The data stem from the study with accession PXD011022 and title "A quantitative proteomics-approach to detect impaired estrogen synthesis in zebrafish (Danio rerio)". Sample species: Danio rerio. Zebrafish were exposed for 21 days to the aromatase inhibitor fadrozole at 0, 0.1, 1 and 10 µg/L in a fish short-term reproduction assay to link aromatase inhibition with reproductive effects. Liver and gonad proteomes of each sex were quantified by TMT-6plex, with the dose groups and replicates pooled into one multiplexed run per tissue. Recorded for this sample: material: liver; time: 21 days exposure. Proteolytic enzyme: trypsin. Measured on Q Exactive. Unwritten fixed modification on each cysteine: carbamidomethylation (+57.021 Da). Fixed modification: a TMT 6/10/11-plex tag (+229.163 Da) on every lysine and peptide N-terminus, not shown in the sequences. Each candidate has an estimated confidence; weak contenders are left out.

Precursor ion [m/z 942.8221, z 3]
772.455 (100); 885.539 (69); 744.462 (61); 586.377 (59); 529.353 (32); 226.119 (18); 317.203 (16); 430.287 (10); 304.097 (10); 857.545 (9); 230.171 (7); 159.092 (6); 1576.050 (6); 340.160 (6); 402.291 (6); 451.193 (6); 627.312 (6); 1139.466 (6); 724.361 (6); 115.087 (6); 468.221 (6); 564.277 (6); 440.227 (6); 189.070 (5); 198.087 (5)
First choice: SIVGWIPQNGAINTEGLGGNIDMGAL (tentative)
Peak labels: 317.20 = b1; 430.29 = b2; 529.35 = b3; 586.38 = b4; 772.46 = b5; 885.54 = b6; 402.29 = a2; 744.46 = a5; 857.55 = a6; 189.07 = MG internal; 226.12 = PQ internal; 304.10 = DMG internal; 340.16 = PQN internal; 468.22 = PQNGA internal; 159.09 = imm. W; 230.17 = cleaved tag